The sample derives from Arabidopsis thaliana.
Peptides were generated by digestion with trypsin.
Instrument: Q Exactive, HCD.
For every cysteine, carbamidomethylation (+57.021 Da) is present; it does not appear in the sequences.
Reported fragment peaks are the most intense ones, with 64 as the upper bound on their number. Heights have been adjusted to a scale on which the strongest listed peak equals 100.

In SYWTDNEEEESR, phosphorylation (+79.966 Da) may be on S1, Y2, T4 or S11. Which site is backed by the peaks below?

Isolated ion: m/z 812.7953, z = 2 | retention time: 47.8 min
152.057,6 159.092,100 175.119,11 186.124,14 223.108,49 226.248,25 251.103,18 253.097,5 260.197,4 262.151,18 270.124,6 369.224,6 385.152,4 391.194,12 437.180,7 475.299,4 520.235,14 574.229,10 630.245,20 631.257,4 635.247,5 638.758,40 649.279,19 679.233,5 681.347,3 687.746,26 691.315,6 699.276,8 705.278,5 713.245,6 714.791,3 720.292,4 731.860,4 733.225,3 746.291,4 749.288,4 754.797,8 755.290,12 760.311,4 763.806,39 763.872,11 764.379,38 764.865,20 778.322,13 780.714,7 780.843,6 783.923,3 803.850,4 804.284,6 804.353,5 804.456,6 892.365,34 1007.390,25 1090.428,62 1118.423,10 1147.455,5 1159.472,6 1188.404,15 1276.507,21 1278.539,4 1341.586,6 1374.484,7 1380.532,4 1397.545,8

The answer is T4, corresponding to SYWT(+79.97)DNEEEESR. The ions b(2) at 251.103, y(10)++ at 687.746 and y(9) at 1188.404 fit T4 and not Y2. Putting the modification on T4 matches b(2) at 251.103, y(10)++ at 687.746 and y(9) at 1188.404; putting it on S1 does not. The signal assigned to y(2) at 262.151, y(5) at 649.279 and y(7) at 892.365 is compatible with T4 and not with S11.

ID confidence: confident, 99%
Annotation: 175.119 = y(1), 262.151 = y(2), 391.194 = y(3), 520.235 = y(4), 649.279 = y(5), 778.322 = y(6), 892.365 = y(7), 1007.390 = y(8), 1188.404 = y(9), 1374.484 = y(10), 687.746 = y(10)++, 251.103 = b(2), 437.180 = b(3), 733.225 = b(5), 760.311 = y(6)-H2O, 1090.428 = y(9)-H3PO4, 1276.507 = y(10)-H3PO4, 638.758 = y(10)-H3PO4++, 679.233 = y(10)-NH3++, 720.292 = y(11)-H3PO4++, 635.247 = b(5)-H3PO4, 749.288 = b(6)-H3PO4, 223.108 = a(2), 763.806 = precursor-H3PO4++, 804.284 = precursor-NH3++, 159.092 = imm W